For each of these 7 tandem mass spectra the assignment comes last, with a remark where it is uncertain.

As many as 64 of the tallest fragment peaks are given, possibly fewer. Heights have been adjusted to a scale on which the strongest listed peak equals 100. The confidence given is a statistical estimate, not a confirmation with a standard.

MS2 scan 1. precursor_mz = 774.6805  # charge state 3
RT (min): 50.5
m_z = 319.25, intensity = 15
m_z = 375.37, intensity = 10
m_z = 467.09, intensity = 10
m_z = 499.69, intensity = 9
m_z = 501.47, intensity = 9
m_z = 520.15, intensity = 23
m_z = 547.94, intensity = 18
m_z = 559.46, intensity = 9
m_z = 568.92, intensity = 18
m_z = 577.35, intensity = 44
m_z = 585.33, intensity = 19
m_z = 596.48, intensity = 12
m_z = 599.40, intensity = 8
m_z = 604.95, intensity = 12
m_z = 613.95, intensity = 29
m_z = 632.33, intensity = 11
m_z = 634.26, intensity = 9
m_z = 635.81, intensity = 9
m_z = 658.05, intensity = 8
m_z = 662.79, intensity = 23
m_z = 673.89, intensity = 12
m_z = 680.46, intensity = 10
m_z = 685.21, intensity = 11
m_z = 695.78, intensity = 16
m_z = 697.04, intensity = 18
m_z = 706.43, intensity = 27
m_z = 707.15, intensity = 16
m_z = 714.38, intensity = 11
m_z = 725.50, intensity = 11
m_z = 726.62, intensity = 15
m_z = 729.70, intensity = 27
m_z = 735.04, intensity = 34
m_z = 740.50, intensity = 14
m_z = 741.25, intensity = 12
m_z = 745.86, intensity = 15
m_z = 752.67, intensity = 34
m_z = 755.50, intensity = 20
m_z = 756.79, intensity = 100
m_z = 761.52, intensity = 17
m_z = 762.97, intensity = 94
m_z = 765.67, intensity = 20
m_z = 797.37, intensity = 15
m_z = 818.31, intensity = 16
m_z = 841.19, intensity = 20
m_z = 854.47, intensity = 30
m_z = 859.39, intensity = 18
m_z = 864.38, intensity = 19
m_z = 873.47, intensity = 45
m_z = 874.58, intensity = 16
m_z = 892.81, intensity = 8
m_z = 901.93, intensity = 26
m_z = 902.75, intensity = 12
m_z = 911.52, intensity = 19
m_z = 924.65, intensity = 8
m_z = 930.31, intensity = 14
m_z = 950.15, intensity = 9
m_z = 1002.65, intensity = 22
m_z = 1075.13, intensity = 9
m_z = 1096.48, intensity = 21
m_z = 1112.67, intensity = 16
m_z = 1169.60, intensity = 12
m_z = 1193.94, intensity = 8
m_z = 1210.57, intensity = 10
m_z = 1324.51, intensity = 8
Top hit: [+229.1629]-GSR[+0.9840]GGSGGSYGGGGSGGGYGGGSGSR
ID confidence: 85%
Other possibilities: none
PTMs: a TMT 6/10/11-plex tag on the N-terminus and citrullination on R3
Precursor mass error: -1.0 ppm
Intensity explained: 41%
Protein match: Keratin, type I cytoskeletal 9 (KRT9, P35527)
Species: Homo sapiens
Order not fixed by the main ion series: G1-S9, G21-S23, G24-R26
What each peak is: {"y3": 319.25, "y6": 520.15, "y7": 577.35, "y15++": 585.33, "y16++": 613.95, "b13++": 634.26, "b14++": 662.79, "y17++": 695.78, "b15++": 706.43, "b6-H2O": 714.38, "b16++": 735.04, "y8": 740.50, "y9": 797.37, "y10": 854.47, "b19++": 873.47, "b20++": 901.93, "y11": 911.52, "b22-H2O++": 950.15, "b23++": 1002.65, "b10": 1096.48, "y14": 1112.67, "y15": 1169.60, "b12": 1210.57, "b14": 1324.51}

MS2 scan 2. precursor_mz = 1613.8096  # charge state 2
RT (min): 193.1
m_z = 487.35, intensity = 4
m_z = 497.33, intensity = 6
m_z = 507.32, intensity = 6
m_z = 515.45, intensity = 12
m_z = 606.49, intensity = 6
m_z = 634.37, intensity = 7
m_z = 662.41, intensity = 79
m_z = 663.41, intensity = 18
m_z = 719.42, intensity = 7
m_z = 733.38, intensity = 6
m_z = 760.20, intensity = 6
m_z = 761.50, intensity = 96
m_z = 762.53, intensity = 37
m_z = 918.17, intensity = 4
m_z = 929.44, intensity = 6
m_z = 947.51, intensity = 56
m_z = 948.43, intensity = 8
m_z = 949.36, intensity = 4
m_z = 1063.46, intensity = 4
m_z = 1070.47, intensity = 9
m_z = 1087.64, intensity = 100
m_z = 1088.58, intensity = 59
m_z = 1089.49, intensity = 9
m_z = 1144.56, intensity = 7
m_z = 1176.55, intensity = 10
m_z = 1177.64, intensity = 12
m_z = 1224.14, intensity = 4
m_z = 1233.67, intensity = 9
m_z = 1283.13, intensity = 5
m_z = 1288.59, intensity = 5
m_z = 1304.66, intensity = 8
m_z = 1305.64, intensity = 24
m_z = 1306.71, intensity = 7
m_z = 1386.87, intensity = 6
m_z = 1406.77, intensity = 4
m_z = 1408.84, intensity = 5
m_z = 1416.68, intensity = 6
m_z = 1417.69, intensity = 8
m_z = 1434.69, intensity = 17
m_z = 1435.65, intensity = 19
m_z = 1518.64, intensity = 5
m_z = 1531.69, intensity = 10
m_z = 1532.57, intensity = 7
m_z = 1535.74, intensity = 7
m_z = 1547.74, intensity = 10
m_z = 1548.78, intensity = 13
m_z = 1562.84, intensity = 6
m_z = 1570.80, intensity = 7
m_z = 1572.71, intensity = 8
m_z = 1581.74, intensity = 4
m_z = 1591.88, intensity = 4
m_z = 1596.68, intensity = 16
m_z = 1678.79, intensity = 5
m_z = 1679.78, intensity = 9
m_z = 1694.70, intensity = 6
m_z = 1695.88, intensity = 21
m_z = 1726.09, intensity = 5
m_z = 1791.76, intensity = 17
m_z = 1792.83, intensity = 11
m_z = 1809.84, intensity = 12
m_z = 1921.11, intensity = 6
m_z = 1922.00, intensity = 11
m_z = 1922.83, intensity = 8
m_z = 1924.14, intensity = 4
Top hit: [+229.1629]-ITAFVPNDGC[+57.0215]LNFIEENDEVLVAGFGR at M+1
ID confidence: 85%
Other possibilities: [+229.1629]-ITAFVPNDGC[+57.0215]LNFIEEN[+0.9840]DEVLVAGFGR - 10%
The extra dalton could be deamidation or an isotope peak.
PTMs: a TMT 6/10/11-plex tag on the N-terminus and carbamidomethylation on C10
Intensity explained: 77%
Protein match: Small ribosomal subunit protein uS12 (Rps23, P62267)
Species: Mus musculus
Order not fixed by the main ion series: I1-A3, P6-D8, L11-N12, N17-D18, E19-V20, A23-R27
What each peak is, taking the likeliest candidate: {"a3": 487.35, "b3-H2O": 497.33, "y5": 507.32, "b3": 515.45, "y6": 606.49, "a4": 634.37, "b4": 662.41, "b4 M+1": 663.41, "y7": 719.42, "a5": 733.38, "b5": 761.50, "b5 M+1": 762.53, "y9-H2O": 929.44, "y9": 947.51, "y9 M+1": 948.43, "b8-NH3 or y19++": 1070.47, "b8": 1087.64, "b8 M+1": 1088.58, "b9": 1144.56, "y11": 1176.55, "y22-H2O++": 1224.14, "y12-NH3": 1288.59, "b10": 1304.66, "y12": 1305.64, "y12 M+1": 1306.71, "y13-H2O": 1416.68, "y13": 1434.69, "y13 M+1": 1435.65, "b12": 1531.69, "b12 M+1": 1532.57, "y14": 1547.74, "b13": 1678.79, "y15": 1694.70, "y16-NH3 or b14": 1791.76, "b15": 1921.11, "y17": 1922.00, "y17 M+1": 1922.83}

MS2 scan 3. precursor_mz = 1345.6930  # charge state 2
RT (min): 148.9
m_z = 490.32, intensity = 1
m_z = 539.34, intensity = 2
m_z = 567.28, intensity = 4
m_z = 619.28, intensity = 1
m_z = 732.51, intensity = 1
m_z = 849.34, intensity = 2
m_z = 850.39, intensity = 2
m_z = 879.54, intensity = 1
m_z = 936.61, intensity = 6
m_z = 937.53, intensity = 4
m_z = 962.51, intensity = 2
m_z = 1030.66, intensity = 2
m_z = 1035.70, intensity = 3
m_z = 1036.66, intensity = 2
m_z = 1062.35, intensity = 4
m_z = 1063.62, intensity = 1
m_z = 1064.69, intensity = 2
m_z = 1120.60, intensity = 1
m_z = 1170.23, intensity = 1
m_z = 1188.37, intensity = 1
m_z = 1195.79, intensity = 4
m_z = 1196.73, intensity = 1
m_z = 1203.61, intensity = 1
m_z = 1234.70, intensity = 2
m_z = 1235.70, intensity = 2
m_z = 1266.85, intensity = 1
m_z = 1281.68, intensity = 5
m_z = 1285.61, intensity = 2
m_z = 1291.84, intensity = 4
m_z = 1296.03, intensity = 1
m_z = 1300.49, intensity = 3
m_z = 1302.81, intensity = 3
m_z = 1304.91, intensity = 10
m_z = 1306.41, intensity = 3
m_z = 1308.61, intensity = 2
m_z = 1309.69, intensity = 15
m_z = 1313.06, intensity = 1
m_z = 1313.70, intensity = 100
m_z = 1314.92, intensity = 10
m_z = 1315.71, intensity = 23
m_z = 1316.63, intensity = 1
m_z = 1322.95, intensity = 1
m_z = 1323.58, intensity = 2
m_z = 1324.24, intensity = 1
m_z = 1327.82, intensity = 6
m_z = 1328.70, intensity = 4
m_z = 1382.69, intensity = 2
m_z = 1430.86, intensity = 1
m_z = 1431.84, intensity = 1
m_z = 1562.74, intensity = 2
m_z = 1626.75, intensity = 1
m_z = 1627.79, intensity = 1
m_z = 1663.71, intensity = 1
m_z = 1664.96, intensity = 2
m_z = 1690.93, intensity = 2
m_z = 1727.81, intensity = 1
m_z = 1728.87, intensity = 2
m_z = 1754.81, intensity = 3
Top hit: [+229.1629]-SSYPGQITGNM[+15.9949]IC[+57.0215]VGFLEGGK[+229.1629] at M+1
ID confidence: 80%
Other possibilities: [+229.1629]-SSYPGQITGN[+0.9840]M[+15.9949]IC[+57.0215]VGFLEGGK[+229.1629] - 10%
The extra dalton could be deamidation or an isotope peak.
Protein match: Trypsin (P00761)
Species: Sus scrofa
What each peak is, taking the likeliest candidate: {"b3": 567.28, "b6": 849.34, "y7": 936.61, "y7 M+1": 937.53, "b7": 962.51, "y18++": 1062.35, "y9": 1195.79, "y9 M+1": 1196.73, "y10-NH3": 1291.84, "y10": 1308.61}

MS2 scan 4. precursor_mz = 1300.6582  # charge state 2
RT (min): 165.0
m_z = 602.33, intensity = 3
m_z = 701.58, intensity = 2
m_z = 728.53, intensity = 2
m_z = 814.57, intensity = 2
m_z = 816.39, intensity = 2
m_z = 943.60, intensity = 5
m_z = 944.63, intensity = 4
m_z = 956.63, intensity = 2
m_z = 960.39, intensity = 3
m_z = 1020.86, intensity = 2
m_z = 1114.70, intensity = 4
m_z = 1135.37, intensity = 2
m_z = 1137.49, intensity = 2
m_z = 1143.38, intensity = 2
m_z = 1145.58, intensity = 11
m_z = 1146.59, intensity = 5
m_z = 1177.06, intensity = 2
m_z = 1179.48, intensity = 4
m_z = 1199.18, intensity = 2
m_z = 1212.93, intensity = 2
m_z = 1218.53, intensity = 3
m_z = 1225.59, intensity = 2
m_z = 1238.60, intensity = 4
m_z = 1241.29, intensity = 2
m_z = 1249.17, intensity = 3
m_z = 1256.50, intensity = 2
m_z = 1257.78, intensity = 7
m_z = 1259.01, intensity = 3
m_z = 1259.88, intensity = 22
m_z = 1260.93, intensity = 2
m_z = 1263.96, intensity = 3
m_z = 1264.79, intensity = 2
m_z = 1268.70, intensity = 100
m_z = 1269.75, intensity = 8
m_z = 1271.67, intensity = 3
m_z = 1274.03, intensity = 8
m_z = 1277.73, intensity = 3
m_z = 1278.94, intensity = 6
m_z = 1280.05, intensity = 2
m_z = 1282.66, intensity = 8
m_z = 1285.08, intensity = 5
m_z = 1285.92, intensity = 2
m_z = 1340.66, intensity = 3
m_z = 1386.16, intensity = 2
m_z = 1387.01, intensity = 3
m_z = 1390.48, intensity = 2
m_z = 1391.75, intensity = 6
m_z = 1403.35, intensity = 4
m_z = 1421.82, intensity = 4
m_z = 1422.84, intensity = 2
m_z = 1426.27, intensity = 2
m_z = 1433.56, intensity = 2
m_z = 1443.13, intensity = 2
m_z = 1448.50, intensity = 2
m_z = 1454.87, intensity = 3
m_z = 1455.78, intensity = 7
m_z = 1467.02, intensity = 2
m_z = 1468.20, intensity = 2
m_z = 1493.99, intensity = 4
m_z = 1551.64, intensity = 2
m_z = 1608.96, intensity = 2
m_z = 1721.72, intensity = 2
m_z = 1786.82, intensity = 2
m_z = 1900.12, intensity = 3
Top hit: [+229.1629]-GWEVLESDLYAM[+15.9949]NFNPIISR at M+1
ID confidence: 70%
Other possibilities: none
What each peak is: {"b3": 602.33, "b4": 701.58, "b5": 814.57, "b8": 1145.58, "b8 M+1": 1146.59, "b10": 1421.82, "b10 M+1": 1422.84, "y12": 1454.87}

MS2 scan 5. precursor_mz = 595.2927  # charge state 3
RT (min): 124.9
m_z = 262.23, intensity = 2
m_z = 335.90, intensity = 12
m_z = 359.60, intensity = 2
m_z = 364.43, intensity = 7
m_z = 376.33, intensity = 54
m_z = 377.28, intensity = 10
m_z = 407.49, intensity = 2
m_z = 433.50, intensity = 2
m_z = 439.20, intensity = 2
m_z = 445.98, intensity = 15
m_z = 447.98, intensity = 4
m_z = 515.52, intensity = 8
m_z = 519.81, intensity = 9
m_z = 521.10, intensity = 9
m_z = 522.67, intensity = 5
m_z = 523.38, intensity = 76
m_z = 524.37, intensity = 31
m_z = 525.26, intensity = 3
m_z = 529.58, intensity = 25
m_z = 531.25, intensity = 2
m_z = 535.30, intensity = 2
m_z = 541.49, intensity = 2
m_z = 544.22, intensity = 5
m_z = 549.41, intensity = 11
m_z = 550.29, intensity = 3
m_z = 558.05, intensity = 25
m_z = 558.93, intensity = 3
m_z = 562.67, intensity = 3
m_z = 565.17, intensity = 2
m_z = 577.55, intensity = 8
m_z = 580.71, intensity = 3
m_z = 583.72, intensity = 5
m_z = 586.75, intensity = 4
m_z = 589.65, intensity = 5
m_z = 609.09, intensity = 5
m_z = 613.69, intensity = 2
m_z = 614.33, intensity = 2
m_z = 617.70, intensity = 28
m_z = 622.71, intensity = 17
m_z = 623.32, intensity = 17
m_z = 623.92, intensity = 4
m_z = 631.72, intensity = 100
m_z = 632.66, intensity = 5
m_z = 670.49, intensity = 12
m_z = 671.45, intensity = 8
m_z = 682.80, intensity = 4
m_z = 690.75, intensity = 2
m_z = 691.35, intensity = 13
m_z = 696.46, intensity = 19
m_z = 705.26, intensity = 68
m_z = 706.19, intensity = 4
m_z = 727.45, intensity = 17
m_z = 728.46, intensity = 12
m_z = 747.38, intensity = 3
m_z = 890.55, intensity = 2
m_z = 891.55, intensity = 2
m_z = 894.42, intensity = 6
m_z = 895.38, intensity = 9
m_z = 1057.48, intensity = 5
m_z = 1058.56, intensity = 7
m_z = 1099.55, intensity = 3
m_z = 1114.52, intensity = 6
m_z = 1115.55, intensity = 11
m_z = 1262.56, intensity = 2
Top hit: SSHSNAYFYGFFK[+229.1629]
ID confidence: 99%
Other possibilities: none
PTMs: a TMT 6/10/11-plex tag on K13
Precursor mass error: -0.3 ppm
Intensity explained: 66%
Protein match: CAAX prenyl protease 1 homolog (Zmpste24, Q80W54)
Species: Mus musculus
Order not fixed by the main ion series: S1-Y7
What each peak is: {"y2++": 262.23, "y3++": 335.90, "y4++": 364.43, "y1": 376.33, "y1 M+1": 377.28, "y5++": 445.98, "b8++": 447.98, "y2": 523.38, "y2 M+1": 524.37, "b9++": 529.58, "b10++": 558.05, "b11-H2O++ or b11-NH3++": 622.71, "b11++": 631.72, "y3": 670.49, "b12++": 705.26, "y4": 727.45, "b7": 747.38, "y5": 890.55, "b8": 894.42, "b9": 1057.48, "b10": 1114.52}

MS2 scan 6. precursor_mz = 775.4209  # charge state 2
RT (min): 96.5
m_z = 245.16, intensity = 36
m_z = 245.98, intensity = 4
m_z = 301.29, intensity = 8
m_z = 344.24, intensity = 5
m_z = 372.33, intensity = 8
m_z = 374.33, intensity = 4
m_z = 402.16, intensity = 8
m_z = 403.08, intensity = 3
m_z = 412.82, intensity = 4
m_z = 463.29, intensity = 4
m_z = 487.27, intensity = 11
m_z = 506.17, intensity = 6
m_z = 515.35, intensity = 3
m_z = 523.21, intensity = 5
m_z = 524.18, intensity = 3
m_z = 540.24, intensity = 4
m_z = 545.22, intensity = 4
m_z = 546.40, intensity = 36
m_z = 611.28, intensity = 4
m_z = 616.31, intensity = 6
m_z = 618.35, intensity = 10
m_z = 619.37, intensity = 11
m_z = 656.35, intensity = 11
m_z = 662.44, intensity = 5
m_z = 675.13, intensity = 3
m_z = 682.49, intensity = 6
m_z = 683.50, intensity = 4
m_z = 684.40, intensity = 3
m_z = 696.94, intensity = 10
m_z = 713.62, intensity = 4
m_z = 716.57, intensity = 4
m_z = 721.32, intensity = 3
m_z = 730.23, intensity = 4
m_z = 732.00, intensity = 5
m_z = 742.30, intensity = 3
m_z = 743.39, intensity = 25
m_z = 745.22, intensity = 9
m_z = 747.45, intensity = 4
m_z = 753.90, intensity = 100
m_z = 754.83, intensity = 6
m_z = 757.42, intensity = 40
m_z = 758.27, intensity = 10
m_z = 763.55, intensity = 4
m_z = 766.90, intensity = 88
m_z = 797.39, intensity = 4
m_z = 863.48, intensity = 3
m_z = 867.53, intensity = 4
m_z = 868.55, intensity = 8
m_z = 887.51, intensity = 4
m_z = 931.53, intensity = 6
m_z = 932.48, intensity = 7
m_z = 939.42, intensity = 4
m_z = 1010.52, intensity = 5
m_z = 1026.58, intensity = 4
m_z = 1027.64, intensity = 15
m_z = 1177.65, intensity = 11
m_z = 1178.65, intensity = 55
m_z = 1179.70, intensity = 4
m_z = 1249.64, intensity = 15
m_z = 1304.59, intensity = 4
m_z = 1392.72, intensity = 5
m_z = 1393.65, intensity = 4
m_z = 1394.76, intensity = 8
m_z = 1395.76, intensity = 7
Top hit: unidentified

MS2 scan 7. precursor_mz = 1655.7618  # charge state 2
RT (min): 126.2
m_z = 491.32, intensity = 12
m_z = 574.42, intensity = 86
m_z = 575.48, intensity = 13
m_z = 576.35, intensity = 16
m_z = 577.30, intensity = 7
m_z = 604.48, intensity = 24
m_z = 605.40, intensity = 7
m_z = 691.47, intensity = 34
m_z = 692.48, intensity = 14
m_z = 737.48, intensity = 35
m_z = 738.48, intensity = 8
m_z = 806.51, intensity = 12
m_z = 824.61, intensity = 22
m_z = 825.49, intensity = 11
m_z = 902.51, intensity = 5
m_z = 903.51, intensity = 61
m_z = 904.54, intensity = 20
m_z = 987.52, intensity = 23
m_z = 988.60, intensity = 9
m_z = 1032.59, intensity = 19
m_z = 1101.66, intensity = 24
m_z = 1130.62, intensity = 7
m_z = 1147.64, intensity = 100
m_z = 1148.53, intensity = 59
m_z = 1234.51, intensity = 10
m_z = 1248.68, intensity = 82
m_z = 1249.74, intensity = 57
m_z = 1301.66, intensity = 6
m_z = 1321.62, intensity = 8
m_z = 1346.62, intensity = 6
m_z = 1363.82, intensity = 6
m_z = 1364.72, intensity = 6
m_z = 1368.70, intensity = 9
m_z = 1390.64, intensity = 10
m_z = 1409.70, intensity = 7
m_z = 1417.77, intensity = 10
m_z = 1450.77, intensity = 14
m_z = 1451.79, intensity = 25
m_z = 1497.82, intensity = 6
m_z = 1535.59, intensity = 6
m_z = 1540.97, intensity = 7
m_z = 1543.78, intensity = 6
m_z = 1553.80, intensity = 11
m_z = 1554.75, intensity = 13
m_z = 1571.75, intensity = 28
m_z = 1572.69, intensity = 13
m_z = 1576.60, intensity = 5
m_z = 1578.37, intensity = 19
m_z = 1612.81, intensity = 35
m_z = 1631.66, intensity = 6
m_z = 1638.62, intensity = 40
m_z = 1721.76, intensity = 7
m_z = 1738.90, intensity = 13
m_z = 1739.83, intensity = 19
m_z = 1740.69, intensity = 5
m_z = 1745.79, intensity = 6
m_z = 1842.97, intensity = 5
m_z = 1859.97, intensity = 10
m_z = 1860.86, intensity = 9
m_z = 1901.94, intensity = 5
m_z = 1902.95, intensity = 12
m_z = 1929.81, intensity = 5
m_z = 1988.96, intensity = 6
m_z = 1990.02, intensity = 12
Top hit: [+229.1629]-FNISPDEDSSSYSSNSDFNYSYPTK[+229.1629] at M+1
ID confidence: 98%
Other possibilities: none
PTMs: a TMT 6/10/11-plex tag on the N-terminus and a TMT 6/10/11-plex tag on K25
Intensity explained: 80%
Protein match: Sodium-coupled neutral amino acid symporter 2 (Slc38a2, Q8CFE6)
Species: Mus musculus
Order not fixed by the main ion series: F1-N2, P5-D6, P23-K25
What each peak is: {"b2": 491.32, "y3": 574.42, "y3 M+1": 575.48, "a3": 576.35, "b3": 604.48, "b3 M+1": 605.40, "b4": 691.47, "b4 M+1": 692.48, "y4": 737.48, "y4 M+1": 738.48, "y5-H2O": 806.51, "y5": 824.61, "y5 M+1": 825.49, "b6": 903.51, "b6 M+1": 904.54, "y6": 987.52, "y6 M+1": 988.60, "b7": 1032.59, "y7": 1101.66, "b8-NH3": 1130.62, "b8": 1147.64, "b8 M+1": 1148.53, "b9": 1234.51, "y8": 1248.68, "y8 M+1": 1249.74, "b10": 1321.62, "y9-NH3": 1346.62, "y9": 1363.82, "y9 M+1": 1364.72, "b11-H2O": 1390.64, "y10": 1450.77, "a12": 1543.78, "b12-H2O": 1553.80, "b12-NH3": 1554.75, "b12": 1571.75, "b12 M+1": 1572.69, "y13-NH3": 1721.76, "y13": 1738.90, "b14": 1745.79, "b15-NH3": 1842.97, "b15": 1859.97, "b15 M+1": 1860.86, "y14": 1901.94, "b16-NH3": 1929.81, "y15": 1988.96}

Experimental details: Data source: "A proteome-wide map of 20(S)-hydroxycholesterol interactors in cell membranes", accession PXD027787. Species sampled: Mus musculus. The sample: strain: NIH3T3; material: cell lysate; extract: biotinylated 20(S)-hydroxycholesterol probe pulldown; method: TMT6plex labelling, real-time search. For digestion, trypsin was used. Fragmentation: CID. Fragments were measured at unit resolution, so match them within 0.5 m/z.